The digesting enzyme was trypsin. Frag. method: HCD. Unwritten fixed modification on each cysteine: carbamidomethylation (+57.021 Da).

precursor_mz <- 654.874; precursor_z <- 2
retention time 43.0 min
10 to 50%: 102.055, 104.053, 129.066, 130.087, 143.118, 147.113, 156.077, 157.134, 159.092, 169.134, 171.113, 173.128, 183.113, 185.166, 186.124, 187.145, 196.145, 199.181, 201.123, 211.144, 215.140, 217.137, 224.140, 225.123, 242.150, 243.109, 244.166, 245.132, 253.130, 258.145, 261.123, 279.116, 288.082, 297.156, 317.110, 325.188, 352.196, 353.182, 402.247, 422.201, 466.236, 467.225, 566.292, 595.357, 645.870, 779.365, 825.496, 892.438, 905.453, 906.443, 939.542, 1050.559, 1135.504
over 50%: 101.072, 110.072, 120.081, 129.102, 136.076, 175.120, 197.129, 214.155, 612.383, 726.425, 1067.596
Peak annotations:
175.120 → y(1)
402.247 → y(3)
612.383 → y(5)
726.425 → y(6)
825.496 → y(7)
939.542 → y(8)
1067.596 → y(9)
242.150 → b(2)
595.357 → y(5)-NH3
224.140 → b(2)-H2O
225.123 → b(2)-NH3
352.196 → b(3)-H2O
353.182 → b(3)-NH3
467.225 → b(4)-NH3
566.292 → b(5)-NH3
101.072 → a(1)
214.155 → a(2)
645.870 → p-H2O 2+
211.144 → internal PL
243.109 → internal QN
325.188 → internal NPL
Plausible peptides:
1) QLQNVNPLNLR, probability 99%
Intensity explained: 44%; Cleavages seen: 7 of 10; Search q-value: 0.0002; Precursor neutral mass: 1307.733 Da; Order not shown by the fragments: Q1-L2, P7-L8, N9-L10